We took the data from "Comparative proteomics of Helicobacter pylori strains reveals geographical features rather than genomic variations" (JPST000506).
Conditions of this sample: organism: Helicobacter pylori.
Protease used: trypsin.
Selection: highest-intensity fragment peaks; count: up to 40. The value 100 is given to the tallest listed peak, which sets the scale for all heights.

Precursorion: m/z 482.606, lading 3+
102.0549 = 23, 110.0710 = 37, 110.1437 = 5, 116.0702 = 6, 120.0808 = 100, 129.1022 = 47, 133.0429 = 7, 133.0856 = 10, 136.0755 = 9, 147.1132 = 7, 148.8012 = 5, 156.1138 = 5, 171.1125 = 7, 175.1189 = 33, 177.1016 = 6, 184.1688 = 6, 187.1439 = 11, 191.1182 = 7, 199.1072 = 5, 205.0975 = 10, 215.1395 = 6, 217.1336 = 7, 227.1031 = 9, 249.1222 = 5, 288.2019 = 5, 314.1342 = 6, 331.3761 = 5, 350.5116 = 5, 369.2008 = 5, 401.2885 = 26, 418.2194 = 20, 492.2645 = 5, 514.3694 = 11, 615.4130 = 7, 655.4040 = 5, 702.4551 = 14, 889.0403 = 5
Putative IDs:
  LGFEAPESTLILR (prob. 0.99)
Backbone bonds with an ion: 7 of 12
Taxon: Helicobacter pylori
Precursor neutral mass: 1444.796 Da
Residues the ladder does not order: L1-G2, F3-E7
Ion assignments:
ion	m/z
Imm-E	102.0549
Imm-F	120.0808
b2	171.1125
y1	175.1189
internal-GF-CO	177.1016
internal-TL-CO	187.1439
internal-PE-CO	199.1072
internal-GF	205.0975
internal-TL	215.1395
internal-PE	227.1031
y2	288.2019
internal-PES	314.1342
y3	401.2885
y4	514.3694
y5	615.4130
y6	702.4551